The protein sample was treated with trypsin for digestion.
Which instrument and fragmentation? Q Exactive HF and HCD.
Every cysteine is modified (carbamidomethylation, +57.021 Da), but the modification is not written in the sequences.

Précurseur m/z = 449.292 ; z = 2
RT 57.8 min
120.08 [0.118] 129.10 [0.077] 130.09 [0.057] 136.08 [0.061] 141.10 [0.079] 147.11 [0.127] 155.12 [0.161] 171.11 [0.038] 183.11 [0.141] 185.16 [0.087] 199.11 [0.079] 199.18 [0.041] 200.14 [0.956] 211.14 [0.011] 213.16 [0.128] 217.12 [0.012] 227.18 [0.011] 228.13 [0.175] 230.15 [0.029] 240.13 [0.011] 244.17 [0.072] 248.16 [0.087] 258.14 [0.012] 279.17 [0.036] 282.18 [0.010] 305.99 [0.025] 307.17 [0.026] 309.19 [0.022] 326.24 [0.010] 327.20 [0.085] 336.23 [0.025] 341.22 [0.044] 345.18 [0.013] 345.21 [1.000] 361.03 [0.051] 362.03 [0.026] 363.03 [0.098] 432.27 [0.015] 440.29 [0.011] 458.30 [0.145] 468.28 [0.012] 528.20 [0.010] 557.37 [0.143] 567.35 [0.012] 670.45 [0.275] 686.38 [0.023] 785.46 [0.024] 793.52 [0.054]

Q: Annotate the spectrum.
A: 147.11 (y1 +K), 248.16 (y2 +T), 345.21 (y3 +P), 458.30 (y4 +I), 557.37 (y5 +V), 670.45 (y6 +I), 228.13 (b2 +NI), 341.22 (b3 +I), 440.29 (b4 +V), 129.10 (y1-18), 130.09 (y1-17), 230.15 (y2-18), 327.20 (y3-18), 200.14 (a2), 171.11 (internal-PT-28), 185.16 (internal-IV-28), 199.11 (internal-PT), 199.18 (internal-II-28), 211.14 (internal-IP), 213.16 (internal-IV), 227.18 (internal-II), 326.24 (internal-IIV)

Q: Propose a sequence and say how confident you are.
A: NIIVIPTK (confidence 99%)

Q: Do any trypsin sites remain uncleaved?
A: There are none.

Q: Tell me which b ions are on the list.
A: b2, b3 and b4.